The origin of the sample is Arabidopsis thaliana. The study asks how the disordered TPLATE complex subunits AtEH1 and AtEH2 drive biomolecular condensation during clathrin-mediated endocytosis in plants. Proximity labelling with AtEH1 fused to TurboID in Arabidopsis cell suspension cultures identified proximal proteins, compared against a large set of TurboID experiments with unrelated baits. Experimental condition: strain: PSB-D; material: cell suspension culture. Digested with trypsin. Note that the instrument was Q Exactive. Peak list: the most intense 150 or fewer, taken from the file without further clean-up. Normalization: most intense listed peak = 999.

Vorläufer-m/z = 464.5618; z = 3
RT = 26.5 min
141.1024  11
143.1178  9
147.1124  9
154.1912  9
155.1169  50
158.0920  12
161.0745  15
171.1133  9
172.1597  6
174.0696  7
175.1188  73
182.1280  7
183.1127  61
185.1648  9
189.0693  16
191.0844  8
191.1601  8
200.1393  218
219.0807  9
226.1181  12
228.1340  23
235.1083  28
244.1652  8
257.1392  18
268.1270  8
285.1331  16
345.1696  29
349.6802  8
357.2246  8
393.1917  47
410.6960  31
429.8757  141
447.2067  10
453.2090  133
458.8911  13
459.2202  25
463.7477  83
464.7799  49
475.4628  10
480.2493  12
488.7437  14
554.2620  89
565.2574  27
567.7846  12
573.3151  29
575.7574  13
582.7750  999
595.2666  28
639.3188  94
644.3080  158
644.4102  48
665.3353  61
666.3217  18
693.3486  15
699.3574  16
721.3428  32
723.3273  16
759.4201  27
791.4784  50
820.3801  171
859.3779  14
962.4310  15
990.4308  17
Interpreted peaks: 175.1188 y1 +R, 393.1917 y3 +SM, 595.2666 y5 +MA, 723.3273 y7 +GA, 820.3801 y8 +P, 410.6960 y8(2+), 488.7437 y9(2+) +R, 554.2620 y10(2+) +M, 582.7750 y11(2+) +G, 639.3188 y12(2+) +L, 228.1340 b2 +NL, 158.0920 y1-NH3, 447.2067 y4-NH3, 268.1270 b3-NH3, 200.1393 a2, 143.1178 LG-CO internal, 161.0745 GM-CO internal, 171.1133 LG internal, 189.0693 GM internal, 191.0844 SM-CO internal, 219.0807 SM internal, 226.1181 PGA internal, 345.1696 GMR internal
Call: NLGMRPGAMASMR [very strong]
Modifications: none
Elemental formula: C55H98N20O16S3
Monoisotopic mass: 1390.6632 Da
Error: +0.3 ppm
Intensity explained: 60%
Bonds covered: 9 of 12
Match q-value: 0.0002